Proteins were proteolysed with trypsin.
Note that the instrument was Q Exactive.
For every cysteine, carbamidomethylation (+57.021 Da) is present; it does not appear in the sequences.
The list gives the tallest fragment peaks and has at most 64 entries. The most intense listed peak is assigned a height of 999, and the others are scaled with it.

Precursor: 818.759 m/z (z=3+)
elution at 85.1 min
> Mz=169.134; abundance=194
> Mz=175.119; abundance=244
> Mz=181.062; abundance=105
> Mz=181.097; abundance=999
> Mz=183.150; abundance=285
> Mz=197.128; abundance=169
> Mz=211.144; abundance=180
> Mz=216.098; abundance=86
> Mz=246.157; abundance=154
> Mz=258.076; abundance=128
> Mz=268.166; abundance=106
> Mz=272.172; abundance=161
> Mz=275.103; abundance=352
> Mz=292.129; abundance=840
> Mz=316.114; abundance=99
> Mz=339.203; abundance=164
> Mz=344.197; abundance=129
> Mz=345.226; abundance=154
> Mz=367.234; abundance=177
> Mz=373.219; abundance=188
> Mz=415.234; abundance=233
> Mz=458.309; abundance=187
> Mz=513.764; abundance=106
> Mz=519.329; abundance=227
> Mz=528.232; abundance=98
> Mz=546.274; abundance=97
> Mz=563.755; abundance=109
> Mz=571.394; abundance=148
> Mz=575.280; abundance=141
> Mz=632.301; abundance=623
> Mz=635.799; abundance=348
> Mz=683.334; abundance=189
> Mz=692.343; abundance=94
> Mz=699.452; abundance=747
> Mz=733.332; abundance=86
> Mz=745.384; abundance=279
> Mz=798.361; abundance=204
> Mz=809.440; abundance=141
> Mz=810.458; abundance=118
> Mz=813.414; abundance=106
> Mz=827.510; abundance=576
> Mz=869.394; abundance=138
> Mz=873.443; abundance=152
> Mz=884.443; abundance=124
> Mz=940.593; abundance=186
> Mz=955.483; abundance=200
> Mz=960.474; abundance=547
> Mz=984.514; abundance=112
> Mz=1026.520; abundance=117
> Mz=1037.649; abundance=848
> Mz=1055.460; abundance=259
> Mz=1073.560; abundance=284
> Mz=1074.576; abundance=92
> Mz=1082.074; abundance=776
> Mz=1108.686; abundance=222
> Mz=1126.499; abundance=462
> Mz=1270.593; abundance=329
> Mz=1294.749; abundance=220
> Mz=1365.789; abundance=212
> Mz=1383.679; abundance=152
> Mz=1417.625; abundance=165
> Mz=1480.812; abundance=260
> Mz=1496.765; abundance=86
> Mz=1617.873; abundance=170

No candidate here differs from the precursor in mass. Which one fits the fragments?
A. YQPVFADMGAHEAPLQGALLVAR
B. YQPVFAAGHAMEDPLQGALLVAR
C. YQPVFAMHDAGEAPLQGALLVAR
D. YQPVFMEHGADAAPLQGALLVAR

C
Series b and y, matched ions: 14 for A, 13 for B, 19 for C and 16 for D.

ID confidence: 99%
Fragment annotation:
169.134 → int(PV-CO)
175.119 → y1
183.150 → int(PL-CO)
197.128 → int(PV)
211.144 → int(PL)
246.157 → y2
275.103 → b2-NH3
292.129 → b2
339.203 → int(PLQ)
344.197 → int(PVF)
345.226 → y3
415.234 → int(PVFA)
458.309 → y4
519.329 → y10²⁺
546.274 → int(PVFAM)
571.394 → y5
683.334 → int(PVFAMH)
699.452 → y7
809.440 → y16²⁺
827.510 → y8
940.593 → y9
1037.649 → y10
1073.560 → y21-NH3²⁺
1082.074 → y21²⁺
1108.686 → y11
1294.749 → y13
1365.789 → y14
1417.625 → b13
1480.812 → y15
1617.873 → y16
Probably mixed in: TTLREPDAAAEDLLSQLGSDTPR (3+), giving y2 272.172, y3 373.219, y5 575.280, y6 632.301, y7 745.384, b7 813.414, y8 873.443, b8 884.443, b9 955.483, y9 960.474, b10 1026.520, b12 1270.593, b13 1383.679, b14 1496.765